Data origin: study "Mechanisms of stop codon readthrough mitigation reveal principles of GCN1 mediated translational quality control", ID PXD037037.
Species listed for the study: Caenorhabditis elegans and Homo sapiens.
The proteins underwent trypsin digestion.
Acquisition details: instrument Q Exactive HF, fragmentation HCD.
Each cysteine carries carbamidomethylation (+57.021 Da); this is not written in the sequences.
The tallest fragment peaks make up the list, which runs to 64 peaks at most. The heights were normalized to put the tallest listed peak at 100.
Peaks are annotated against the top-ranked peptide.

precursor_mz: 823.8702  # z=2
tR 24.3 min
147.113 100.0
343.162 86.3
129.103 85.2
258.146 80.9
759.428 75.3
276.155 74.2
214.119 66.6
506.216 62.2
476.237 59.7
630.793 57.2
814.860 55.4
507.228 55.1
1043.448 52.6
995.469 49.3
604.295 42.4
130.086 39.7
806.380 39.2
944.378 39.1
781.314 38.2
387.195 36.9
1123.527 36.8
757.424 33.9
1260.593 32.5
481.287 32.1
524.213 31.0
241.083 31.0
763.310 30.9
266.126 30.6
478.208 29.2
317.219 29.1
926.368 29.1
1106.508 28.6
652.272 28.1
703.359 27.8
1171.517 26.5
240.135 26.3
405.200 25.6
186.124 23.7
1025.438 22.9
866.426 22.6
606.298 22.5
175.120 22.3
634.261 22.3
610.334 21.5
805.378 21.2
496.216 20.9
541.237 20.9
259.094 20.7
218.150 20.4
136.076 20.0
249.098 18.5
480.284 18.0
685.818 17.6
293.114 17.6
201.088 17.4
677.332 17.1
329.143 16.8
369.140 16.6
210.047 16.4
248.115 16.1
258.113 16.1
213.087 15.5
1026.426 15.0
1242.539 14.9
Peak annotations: y(1) 147.113; y(2) 276.155; y(3) 405.200; y(4) 476.237; y(5) 604.295; y(6) 703.359; y(7) 866.426; y(8) 995.469; y(9) 1123.527; y(10) 1260.593; y(10)²⁺ 630.793; b(2) 259.094; b(4) 524.213; b(5) 652.272; b(6) 781.314; b(7) 944.378; b(8) 1043.448; b(9) 1171.517; b(10) 1242.539; y(1)-H2O 129.103; y(1)-NH3 130.086; y(2)-H2O 258.146; y(3)-H2O 387.195; y(9)-NH3 1106.508; y(11)-H2O²⁺ 685.818; b(2)-H2O 241.083; b(3)-H2O 369.140; b(5)-H2O 634.261; b(6)-H2O 763.310; b(7)-H2O 926.368; b(8)-H2O 1025.438; b(8)-NH3 1026.426; a(4) 496.216; parent-H2O²⁺ 814.860; int. AE 201.088; int. QH 266.126; int. EY 293.114; Y immonium 136.076
Peptide call: EEQHQEYVQAEEK (confident)
Precursor mass error: +2.3 ppm; From protein: SnoaL-like domain-containing protein (CELE_Y48E1C.4, Q8I0Z3); Position in protein: 204-216; Residues the ladder does not order: none